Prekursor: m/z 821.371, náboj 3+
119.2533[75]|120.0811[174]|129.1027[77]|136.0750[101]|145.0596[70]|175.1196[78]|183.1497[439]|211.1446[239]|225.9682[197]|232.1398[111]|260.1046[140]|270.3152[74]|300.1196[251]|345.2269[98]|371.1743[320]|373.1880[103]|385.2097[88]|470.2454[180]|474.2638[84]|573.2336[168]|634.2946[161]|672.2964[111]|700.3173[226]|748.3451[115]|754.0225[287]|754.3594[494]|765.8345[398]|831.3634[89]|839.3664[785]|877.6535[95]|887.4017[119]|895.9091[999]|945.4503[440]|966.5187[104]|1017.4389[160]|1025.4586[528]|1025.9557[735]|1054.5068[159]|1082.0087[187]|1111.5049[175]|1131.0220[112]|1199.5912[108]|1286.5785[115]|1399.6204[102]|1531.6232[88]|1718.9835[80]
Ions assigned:
175.12 y1
232.14 y2
345.23 y3
474.26 y4
634.29 y5
1054.51 y8
1111.50 y9
1399.62 y12
700.32 y12^2
765.83 y13^2
839.37 y14^2
895.91 y15^2
945.45 y16^2
1025.46 y17^2
1082.01 y18^2
754.02 y19^3
300.12 b3
573.23 b5
672.30 b6
887.40 y15-NH3^2
145.06 int(SG)
183.15 int(PL-CO)
211.14 int(PL)
260.10 int(C(cam)V)
371.17 int(PLC(cam))
373.19 int(LC(cam)V)
470.25 int(PLC(cam)V)
120.08 F immonium
754.36 y19^3 isotope
1025.96 y17^2 isotope
Likeliest peptide: SDPLC(cam)VLFMNSSGPHWC(cam)EIGR
ID confidence: high
Elemental formula: C106H160N30O32S3
Monoisotopic mass: 2461.0977 Da
Intensity explained: 83%
Backbone bonds with an ion: 15 of 20
Order taken from the database: S1-D2, N10-S12, P14-W16

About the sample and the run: The sample was taken from Scophthalmus maximus. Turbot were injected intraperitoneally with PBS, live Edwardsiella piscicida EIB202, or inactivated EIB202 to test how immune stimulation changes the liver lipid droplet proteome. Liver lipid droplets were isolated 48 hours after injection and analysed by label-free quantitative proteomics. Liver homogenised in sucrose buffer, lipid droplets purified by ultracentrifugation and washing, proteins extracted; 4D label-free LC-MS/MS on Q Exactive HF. Conditions of this sample: material: liver lipid droplets; time: 48 hours post-injection; treatment: PBS injection (control). Protein cleavage by trypsin. Tandem mass spectra were obtained on Q Exactive HF by means of HCD fragmentation.